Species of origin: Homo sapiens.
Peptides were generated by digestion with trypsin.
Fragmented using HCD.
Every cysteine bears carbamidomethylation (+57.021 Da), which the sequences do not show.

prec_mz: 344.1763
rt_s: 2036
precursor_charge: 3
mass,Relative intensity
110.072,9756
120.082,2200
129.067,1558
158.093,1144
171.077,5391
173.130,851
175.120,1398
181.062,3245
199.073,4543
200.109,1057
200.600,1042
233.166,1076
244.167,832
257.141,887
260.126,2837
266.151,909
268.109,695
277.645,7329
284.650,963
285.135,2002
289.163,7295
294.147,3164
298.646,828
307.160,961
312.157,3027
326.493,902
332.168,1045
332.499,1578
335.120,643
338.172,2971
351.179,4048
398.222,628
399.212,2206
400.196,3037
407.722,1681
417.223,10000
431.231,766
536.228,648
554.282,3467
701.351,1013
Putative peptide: (ac)-SSLFHQGGR
Assignment confidence: almost certain, 99%
Mods: acetylation on the N-terminus
Elemental formula: C44H67N15O14
Calculated mass: 1029.4992 Da
Mass error: +7.6 ppm
Bonds covered: 7 of 8
From protein: Nucleoporin Nup43 (NUP43, Q8NFH3)
Protein positions: 299-307
Neutral mass: 1029.507 Da
Ions assigned: 175.120: y1 +R | 289.163: y3 +GG | 417.223: y4 +Q | 554.282: y5 +H | 277.645: y5^2+ | 701.351: y6 +F | 351.179: y6^2+ | 407.722: y7^2+ +L | 400.196: b7^2+ | 158.093: y1-NH3 | 200.600: y4-NH3^2+ | 399.212: y7-NH3^2+ | 199.073: b2-H2O | 312.157: b3-H2O | 298.646: b5-H2O^2+ | 338.172: prec-H2O^3+ | 257.141: internal FH-CO | 285.135: internal FH | 398.222: internal LFH | 110.072: immonium H | 120.082: immonium F